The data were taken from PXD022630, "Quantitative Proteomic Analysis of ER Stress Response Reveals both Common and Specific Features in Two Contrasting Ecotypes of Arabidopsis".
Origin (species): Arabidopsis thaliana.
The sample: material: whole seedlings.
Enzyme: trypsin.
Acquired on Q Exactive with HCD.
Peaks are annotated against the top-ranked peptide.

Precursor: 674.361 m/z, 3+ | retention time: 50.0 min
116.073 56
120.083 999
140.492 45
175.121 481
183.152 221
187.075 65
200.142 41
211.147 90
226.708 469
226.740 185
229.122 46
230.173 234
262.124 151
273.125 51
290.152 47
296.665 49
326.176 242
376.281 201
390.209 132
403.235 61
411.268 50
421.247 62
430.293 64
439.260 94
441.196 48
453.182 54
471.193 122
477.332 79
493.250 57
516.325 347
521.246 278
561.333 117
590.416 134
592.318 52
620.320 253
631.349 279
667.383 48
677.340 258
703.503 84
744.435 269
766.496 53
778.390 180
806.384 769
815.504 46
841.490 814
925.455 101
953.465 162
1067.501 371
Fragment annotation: y1 = 175.12; y2 = 290.15; y3 = 403.24; y4 = 516.33; y5 = 631.35; y6 = 744.44; y7 = 841.49; y7++ = 421.25; b1 = 390.21; b2 = 521.25; b3 = 620.32; b4 = 677.34; b5 = 806.38; b6 = 953.47; b7 = 1067.50; y2-NH3 = 273.13; a2 = 493.25; a3 = 592.32; a5 = 778.39; a6 = 925.46; int(LP-CO) = 183.15; int(GE) = 187.08; int(LP) = 211.15; int(LD) = 229.12; int(FN) = 262.12; int(PLD) = 326.18; int(LPLD) = 439.26; int(PLDIID) = 667.38; imm. F = 120.08; cleaved tag = 230.17
Suggested sequence: (tmt)-C(cam)MVGEFNLPLDIIDR, probability 0.99
Mods: a TMT 6/10/11-plex tag on the N-terminus and carbamidomethylation on C1 | Chemical formula: C86[13C]4H146N21[15N]O26S2 | Species: Arabidopsis thaliana | Order not fixed by the main ion series: none